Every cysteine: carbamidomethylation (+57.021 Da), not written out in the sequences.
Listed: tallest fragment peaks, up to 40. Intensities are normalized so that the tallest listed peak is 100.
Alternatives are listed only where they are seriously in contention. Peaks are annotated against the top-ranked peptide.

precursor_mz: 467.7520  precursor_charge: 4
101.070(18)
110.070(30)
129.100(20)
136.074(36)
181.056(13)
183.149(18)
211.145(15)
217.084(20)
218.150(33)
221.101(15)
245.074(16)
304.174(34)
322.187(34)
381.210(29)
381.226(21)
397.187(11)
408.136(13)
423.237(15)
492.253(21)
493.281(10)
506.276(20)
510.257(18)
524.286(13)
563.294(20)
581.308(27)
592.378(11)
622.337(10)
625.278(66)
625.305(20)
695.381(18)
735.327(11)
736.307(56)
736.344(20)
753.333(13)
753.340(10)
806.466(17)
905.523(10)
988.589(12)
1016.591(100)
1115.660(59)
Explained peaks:
ion	m/z
y2	218.150
y3	381.210
y4	510.257
y5	625.278
y6	753.340
b3	322.187
b4	423.237
b5	524.286
b6	581.308
b8	806.466
b10	1016.591
b11	1115.660
y4-18	492.253
y6-18	735.327
y6-17	736.307
b3-18	304.174
b5-18	506.276
b6-18	563.294
internal-PL-28	183.149
internal-PL	211.145
internal-HTTG	397.187
immonium H	110.070
immonium Y	136.074
Suggested sequence: ALHTTGPKPLVQDEYAK
How sure: confident, 99%
Mods: none; Theoretical neutral mass: 1866.9840 Da; Precursor mass error: -2.7 ppm; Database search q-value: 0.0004

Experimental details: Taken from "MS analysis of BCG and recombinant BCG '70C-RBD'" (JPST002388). Recorded for this sample: organism: Mycobacterium bovis BCG; medium: Sauton medium; extract: SDS-PAGE gel band, in-gel trypsin digest. enzyme=trypsin. Spectra from TripleTOF 5600.